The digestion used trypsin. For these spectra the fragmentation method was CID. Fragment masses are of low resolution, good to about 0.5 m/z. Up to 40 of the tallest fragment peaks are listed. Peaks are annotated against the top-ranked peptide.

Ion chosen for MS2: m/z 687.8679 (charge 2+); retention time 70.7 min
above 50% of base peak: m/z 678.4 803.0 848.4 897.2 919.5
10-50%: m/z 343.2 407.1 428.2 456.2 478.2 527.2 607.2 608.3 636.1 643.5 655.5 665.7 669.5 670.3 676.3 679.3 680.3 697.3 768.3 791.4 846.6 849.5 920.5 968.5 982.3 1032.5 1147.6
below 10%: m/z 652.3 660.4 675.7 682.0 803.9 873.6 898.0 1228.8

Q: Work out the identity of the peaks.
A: y3 +M(+15.99)LK = 407.1 | y4 +A = 478.2 | y5 +E = 607.2 | y6 +A = 678.4 | y7 +L = 791.4 | y8 +G = 848.4 | y9 +A = 919.5 | y10 +I = 1032.5 | y11 +D = 1147.6 | b3 +LND = 343.2 | b4 +I = 456.2 | b5 +A = 527.2 | b7 +GL = 697.3 | b8 +A = 768.3 | b10 +EA = 968.5 | a4 = 428.2 | y5 M+1 = 608.3 | y8 M+1 = 849.5 | y9 M+1 = 920.5

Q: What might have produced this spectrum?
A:
1. LNDIAGLAEAM(+15.99)LK (0.99)

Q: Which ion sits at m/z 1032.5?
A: The ion y10 gives the peak at m/z 1032.5; it corresponds to the last 10 residues (IAGLAEAMLK), charge 1+.

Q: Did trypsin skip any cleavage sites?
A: No missed cleavages.